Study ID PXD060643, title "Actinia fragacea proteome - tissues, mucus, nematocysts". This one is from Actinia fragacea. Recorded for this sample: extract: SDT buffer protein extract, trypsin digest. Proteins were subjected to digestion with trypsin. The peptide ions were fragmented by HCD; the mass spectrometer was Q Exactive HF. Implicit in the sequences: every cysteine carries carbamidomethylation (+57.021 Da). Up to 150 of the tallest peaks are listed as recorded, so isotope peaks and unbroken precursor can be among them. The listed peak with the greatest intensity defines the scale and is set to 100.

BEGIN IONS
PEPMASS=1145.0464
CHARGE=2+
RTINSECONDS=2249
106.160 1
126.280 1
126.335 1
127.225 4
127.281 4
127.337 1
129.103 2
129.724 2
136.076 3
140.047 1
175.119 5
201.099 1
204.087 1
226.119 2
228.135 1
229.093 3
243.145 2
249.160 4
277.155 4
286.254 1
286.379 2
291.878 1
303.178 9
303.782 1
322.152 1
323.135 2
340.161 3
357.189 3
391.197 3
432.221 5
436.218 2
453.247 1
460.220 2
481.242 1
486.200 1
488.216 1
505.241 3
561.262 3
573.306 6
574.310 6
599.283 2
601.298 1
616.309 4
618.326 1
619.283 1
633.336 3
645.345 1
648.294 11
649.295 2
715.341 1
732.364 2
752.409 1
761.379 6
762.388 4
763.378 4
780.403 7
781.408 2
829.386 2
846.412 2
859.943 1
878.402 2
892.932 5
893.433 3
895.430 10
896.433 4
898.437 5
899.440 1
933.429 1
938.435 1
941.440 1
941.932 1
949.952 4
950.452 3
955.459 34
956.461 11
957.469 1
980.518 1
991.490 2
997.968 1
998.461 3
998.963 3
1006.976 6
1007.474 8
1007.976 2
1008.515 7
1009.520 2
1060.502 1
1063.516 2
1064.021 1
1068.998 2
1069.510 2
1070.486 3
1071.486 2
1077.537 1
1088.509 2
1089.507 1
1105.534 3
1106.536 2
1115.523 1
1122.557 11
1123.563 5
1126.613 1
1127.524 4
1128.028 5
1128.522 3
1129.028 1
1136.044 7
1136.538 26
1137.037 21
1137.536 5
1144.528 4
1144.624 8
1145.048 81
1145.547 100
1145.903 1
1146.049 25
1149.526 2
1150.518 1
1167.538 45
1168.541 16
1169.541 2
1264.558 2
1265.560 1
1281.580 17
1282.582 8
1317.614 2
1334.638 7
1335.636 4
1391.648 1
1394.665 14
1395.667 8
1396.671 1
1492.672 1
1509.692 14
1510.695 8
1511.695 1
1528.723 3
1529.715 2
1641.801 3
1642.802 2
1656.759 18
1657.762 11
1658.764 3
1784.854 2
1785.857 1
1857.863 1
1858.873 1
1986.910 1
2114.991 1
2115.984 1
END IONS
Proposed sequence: YLNNKFDLNPDGHLSEEQR [very high, 99%]
PTMs: none
Molecular formula: C99H149N29O34
Monoisotopic mass: 2288.0822 Da
Matched intensity: 87%
Precursor neutral mass: 2288.078 Da
Interpreted peaks:
- 175.119: y1
- 303.178: y2
- 432.221: y3
- 561.262: y4
- 648.294: y5
- 761.379: y6
- 898.437: y7
- 955.459: y8
- 1070.486: y9
- 1167.538: y10
- 1281.580: y11
- 1394.665: y12
- 1509.692: y13
- 1656.759: y14
- 1784.854: y15
- 892.932: y15^2
- 949.952: y16^2
- 1006.976: y17^2
- 1063.516: y18^2
- 277.155: b2
- 391.197: b3
- 505.241: b4
- 633.336: b5
- 780.403: b6
- 895.430: b7
- 1008.515: b8
- 1122.557: b9
- 1334.638: b11
- 1391.648: b12
- 1528.723: b13
- 1641.801: b14
- 1857.863: b16
- 1986.910: b17
- 2114.991: b18
- 938.435: y8-17
- 1149.526: y10-18
- 1264.558: y11-17
- 1492.672: y13-17
- 941.440: y16-17^2
- 997.968: y17-18^2
- 998.461: y17-17^2
- 488.216: b4-17
- 616.309: b5-17
- 763.378: b6-17
- 878.402: b7-17
- 991.490: b8-17
- 1105.534: b9-17
- 601.298: b10-18^2
- 1317.614: b11-17
- 249.160: a2
- 752.409: a6
- 980.518: a8
- 1136.044: precursor-18^2
- 1136.538: precursor-17^2
- 1145.048: precursor^2
- 201.099: internal-NN-28
- 228.135: internal-LN
- 229.093: internal-NN
- 243.145: internal-NK
- 357.189: internal-NNK
- 136.076: immonium Y
- 649.295: y5+i
- 762.388: y6+i
- 781.408: b6+i
- 893.433: y15^2+i
- 896.433: b7+i
- 899.440: y7+i
- 950.452: y16^2+i
- 956.461: y8+i
- 957.469: y8+2i
- 998.963: y17-17^2+i
- 1007.474: y17^2+i
- 1007.976: y17^2+2i
- 1009.520: b8+i
- 1064.021: y18^2+i
- 1071.486: y9+i
- 1106.536: b9-17+i
- 1123.563: b9+i
- 1137.037: precursor-17^2+i
- 1137.536: precursor-17^2+2i
- 1145.547: precursor^2+i
- 1146.049: precursor^2+2i
- 1168.541: y10+i
- 1169.541: y10+2i
- 1265.560: y11-17+i
- 1282.582: y11+i
- 1335.636: b11+i
- 1395.667: y12+i
- 1396.671: y12+2i
- 1510.695: y13+i
- 1511.695: y13+2i
- 1529.715: b13+i
- 1642.802: b14+i
- 1657.762: y14+i
- 1658.764: y14+2i
- 1785.857: y15+i
- 1858.873: b16+i
- 2115.984: b18+i